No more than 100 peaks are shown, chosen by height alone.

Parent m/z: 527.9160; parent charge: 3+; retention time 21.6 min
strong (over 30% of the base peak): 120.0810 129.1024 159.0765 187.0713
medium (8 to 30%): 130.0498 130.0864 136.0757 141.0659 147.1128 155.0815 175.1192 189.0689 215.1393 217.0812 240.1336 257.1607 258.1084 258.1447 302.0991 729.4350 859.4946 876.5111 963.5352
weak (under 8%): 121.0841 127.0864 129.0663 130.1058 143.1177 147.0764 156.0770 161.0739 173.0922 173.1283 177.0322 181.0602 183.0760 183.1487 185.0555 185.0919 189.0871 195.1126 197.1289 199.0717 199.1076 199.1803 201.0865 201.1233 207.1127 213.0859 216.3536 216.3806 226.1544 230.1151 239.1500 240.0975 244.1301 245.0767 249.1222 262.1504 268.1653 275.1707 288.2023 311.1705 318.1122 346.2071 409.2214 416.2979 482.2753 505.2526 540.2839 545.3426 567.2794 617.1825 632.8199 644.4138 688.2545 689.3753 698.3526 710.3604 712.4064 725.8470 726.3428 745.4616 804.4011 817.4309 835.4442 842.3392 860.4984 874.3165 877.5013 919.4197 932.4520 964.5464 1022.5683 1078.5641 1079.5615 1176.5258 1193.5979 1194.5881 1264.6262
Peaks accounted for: 147.1128 (y1 +K), 275.1707 (y2 +Q), 346.2071 (y3 +A), 729.4350 (y6 +NRL), 876.5111 (y7 +F), 963.5352 (y8 +S), 482.2753 (y8++), 1078.5641 (y9 +D), 1193.5979 (y10 +D), 1264.6262 (y11 +A), 632.8199 (y11++), 725.8470 (y13++ +GE), 189.0689 (b2 +MG), 318.1122 (b3 +E), 129.1024 (y1-H2O), 130.0864 (y1-NH3), 257.1607 (y2-H2O), 258.1447 (y2-NH3), 712.4064 (y6-NH3), 161.0739 (a2), 240.0975 (int. GEA-H2O), 258.1084 (int. GEA), 302.0991 (int. ADD), 505.2526 (int. SFNR), 120.0810 (immonium F), 121.0841 (immonium F iso1), 130.1058 (y1-H2O iso1), 726.3428 (y13++ iso1), 964.5464 (y8 iso1), 1079.5615 (y9 iso1)
First choice: MGEADDSFNRLAQK [0.99]
Share of listed intensity explained: 42%
Cleavages seen: 11 of 13
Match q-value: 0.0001
Neutral mass: 1580.726 Da
Specificity: one end was not made by the enzyme
Stretches of unproven order: N9-L11

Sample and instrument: Sample conditions: organism: Alternaria alternata; material: resting conidia. Proteolysis was carried out with trypsin. The instrument was Q Exactive.